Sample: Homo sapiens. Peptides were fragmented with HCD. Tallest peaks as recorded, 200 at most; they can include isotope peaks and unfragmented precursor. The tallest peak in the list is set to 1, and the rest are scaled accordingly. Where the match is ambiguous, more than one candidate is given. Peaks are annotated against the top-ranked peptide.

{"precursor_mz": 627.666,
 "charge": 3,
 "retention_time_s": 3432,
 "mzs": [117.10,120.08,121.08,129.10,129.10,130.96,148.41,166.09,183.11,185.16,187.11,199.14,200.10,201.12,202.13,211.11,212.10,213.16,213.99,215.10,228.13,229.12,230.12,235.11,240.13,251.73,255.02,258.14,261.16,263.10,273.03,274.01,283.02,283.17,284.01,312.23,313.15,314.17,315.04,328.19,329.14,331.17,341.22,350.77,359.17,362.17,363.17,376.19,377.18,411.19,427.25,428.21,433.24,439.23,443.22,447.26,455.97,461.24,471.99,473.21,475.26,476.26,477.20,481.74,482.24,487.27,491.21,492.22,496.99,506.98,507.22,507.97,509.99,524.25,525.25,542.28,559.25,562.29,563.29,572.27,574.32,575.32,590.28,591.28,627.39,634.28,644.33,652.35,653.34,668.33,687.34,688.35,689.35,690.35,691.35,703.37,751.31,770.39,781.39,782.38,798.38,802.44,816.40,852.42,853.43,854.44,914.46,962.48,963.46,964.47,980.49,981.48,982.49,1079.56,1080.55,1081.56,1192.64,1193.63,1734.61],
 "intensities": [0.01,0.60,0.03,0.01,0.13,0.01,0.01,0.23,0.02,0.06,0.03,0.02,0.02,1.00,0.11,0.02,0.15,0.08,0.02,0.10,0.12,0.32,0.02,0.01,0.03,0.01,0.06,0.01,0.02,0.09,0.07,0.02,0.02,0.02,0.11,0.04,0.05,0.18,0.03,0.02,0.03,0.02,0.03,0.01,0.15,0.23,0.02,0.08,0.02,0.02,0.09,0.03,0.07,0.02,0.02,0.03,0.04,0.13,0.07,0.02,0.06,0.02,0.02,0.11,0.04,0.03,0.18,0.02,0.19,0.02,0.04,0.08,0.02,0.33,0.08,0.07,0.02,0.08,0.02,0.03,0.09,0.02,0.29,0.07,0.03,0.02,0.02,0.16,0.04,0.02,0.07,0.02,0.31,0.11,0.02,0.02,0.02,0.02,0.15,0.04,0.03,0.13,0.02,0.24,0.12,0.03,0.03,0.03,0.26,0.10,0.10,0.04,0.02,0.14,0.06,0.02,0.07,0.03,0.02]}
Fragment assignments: 120.08 imm(F), 121.08 imm(F)+i, 166.09 y1, 185.16 internal-VI-CO, 187.11 internal-DV-CO, 199.14 internal-VV, 200.10 internal-QA, 201.12 a2, 202.13 a2+i, 211.11 b2-H2O, 212.10 internal-PN, 213.16 internal-VI, 215.10 internal-DV, 228.13 internal-VQ, 229.12 b2, 230.12 b2+i, 235.11 internal-FD-CO, 240.13 internal-EK-H2O, 258.14 internal-EK, 261.16 internal-LF, 263.10 internal-FD, 312.23 internal-VVI, 313.15 y2, 314.17 internal-DVV, 329.14 internal-QAE, 341.22 internal-IVQ, 359.17 internal-PNF, 362.17 internal-FDV, 363.17 internal-FDV+i, 376.19 b3, 427.25 internal-DVVI, 428.21 internal-VQAE, 461.24 internal-FDVV, 473.21 b4-H2O, 481.74 y8-H2O(2+), 482.24 y8-H2O(2+)+i, 487.27 internal-KPNF, 491.21 b4, 492.22 b4+i, 507.22 y4-NH3, 524.25 y4, 525.25 y4+i, 562.29 a5, 563.29 a5+i, 572.27 b5-H2O, 590.28 b5, 591.28 b5+i, 652.35 y5, 653.34 y5+i, 689.35 b6, 690.35 b6+i, 691.35 b6+2i, 781.39 y6, 802.44 b7, 852.42 y7, 853.43 y7+i, 962.48 y8-H2O, 963.46 y8-NH3, 964.47 y8-NH3+i, 980.49 y8, 1079.56 y9, 1192.64 y10, 1193.63 y10+i
Interpretation: DLFDVVIVQAEKPNFF
Conf.: firm, 99%
Other possibilities: none
Monoisotopic mass: 1879.9720 Da | Cleavages seen: 13 of 15 | Protein's organism: Homo sapiens | Neutral mass: 1879.976 Da | Residues whose order the peaks leave open: D1-L2, P13-N14